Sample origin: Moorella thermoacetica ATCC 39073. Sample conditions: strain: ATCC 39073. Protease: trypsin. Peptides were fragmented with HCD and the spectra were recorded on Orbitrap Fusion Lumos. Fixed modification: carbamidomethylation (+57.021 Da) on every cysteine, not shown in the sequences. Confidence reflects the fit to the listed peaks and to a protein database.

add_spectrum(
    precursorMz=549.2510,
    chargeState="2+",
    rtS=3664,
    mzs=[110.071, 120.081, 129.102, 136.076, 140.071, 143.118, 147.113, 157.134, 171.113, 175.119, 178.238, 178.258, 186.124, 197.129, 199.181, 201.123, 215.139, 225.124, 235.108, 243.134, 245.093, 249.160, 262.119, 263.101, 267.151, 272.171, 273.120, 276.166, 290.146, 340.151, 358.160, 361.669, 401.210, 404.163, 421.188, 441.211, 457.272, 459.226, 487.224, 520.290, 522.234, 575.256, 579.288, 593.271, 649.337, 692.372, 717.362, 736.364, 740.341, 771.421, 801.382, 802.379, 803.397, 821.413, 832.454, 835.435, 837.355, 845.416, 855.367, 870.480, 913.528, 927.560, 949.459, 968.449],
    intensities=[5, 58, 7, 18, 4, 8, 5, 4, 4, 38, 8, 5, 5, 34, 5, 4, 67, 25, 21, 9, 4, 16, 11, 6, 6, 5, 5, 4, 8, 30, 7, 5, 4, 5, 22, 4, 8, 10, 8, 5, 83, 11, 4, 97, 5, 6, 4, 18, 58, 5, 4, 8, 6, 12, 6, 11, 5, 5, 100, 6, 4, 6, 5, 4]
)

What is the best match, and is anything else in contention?
ELDFATMDR - 0.99

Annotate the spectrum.
120.081,imm F
175.119,y1
215.139,a2
225.124,b2-18
235.108,DF-28 internal
243.134,b2
263.101,DF internal
273.120,y2-17
290.146,y2
340.151,b3-18
358.160,b3
361.669,y6-18^2
404.163,y3-17
421.188,y3
487.224,b4-18
522.234,y4
575.256,y5-18
593.271,y5
740.341,y6
837.355,y7-18
855.367,y7
968.449,y8

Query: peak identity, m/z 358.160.
The ion b3 accounts for m/z 358.160: the first 3 residues (ELD), charge 1+.

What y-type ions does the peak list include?
y1, y2, y3, y4, y5, y6, y7 and y8.

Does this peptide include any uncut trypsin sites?
No.